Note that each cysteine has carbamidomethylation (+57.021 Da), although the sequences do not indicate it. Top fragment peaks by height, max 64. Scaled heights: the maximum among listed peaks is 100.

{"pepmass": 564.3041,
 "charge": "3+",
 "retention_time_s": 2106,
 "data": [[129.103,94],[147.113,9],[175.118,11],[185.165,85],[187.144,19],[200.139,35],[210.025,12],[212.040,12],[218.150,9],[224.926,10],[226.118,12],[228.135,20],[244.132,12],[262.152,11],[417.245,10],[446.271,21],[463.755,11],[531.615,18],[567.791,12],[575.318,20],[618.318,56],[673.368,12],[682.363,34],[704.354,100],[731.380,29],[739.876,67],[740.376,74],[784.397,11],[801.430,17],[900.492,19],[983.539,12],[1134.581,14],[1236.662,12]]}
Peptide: VLDKTSNTKEEAISR, near certain, 99%
Elemental formula: C70H123N21O27 | Matched intensity: 58% | Bond coverage: 9 of 14 | Order taken from the database: V1-L2, S6-K9, A12-I13
Peaks accounted for:
175.118 → y1
185.165 → a2
262.152 → y2
446.271 → y4
567.791 → y10++
575.318 → y5
618.318 → y11++
673.368 → y12-H2O++
682.363 → y12++
704.354 → y6
739.876 → y13++
740.376 → y13++ M+1
1134.581 → y10

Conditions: Organism of origin: Arabidopsis thaliana. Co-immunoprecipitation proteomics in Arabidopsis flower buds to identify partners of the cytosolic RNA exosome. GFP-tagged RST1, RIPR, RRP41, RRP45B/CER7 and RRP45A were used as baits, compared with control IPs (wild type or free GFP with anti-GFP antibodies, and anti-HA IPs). Recorded for this sample: strain: Col-0; material: flower buds. The protease used was trypsin. MS instrument: Q Exactive.